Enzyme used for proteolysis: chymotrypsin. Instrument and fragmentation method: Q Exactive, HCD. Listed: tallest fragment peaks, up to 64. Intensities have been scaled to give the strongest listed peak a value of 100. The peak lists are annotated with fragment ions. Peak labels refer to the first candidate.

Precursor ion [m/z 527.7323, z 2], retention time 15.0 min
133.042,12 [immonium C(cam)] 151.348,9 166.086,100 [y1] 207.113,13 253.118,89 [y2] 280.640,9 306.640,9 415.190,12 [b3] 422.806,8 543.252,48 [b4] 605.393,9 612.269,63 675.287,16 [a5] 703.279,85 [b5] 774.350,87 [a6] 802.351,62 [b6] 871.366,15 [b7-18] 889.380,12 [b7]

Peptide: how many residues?
8 residues long.

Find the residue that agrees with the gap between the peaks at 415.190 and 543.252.
The gap equals 128.062 and corresponds to glutamine (Q), which has a residue mass of 128.059.

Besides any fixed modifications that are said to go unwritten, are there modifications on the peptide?
Yes. To report: carbamidomethylation on C5.

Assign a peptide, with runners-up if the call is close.
REEQC(cam)VSF, probability 0.99

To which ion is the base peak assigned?
That peak, m/z 166.086, is y1: the last residue (F), charge 1+.

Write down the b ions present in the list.
b3, b4, b5, b6 and b7.